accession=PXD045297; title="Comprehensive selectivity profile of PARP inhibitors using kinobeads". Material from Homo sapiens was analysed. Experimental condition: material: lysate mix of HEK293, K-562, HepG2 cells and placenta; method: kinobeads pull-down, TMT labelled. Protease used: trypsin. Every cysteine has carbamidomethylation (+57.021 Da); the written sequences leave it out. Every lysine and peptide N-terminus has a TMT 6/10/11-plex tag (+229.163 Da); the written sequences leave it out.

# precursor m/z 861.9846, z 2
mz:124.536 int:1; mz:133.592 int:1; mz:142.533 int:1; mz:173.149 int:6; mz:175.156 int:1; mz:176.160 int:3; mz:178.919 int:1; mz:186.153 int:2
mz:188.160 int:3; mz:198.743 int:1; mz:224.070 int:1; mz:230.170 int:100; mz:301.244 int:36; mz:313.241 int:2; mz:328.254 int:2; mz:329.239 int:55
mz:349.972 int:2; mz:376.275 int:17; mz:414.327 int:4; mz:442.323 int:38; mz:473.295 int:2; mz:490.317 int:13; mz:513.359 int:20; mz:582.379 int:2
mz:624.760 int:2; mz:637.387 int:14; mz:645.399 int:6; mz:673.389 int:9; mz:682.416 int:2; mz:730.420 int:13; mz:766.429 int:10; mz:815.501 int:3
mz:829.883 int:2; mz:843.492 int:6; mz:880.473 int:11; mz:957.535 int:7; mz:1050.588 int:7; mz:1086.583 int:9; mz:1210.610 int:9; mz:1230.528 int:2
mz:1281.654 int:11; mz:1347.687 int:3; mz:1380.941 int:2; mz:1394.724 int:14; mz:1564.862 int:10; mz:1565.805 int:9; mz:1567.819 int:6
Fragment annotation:
  376.275 y1+
  490.317 y2+
  637.387 y3+
  766.429 y4+
  880.473 y5+
  1050.588 y7+
  1210.610 y8+
  1281.654 y9+
  1394.724 y10+
  329.239 b1+
  442.323 b2+
  513.359 b3+
  673.389 b4+
  730.420 b5+
  843.492 b6+
  957.535 b7+
  1086.583 b8+
  1347.687 b10+
  473.295 y2-NH3+
  301.244 a1+
  414.327 a2+
  645.399 a4+
  815.501 a6+
  230.170 intact tag
Sequences that fit: {"VLACGLNEFNK": "99%"}
PTMs: only the fixed ones
Calculated mass: 1721.9540 Da
Precursor error: +0.4 ppm
Cleavages seen: 10 of 10
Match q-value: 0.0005
Organism: Homo sapiens
Order not shown by the fragments: none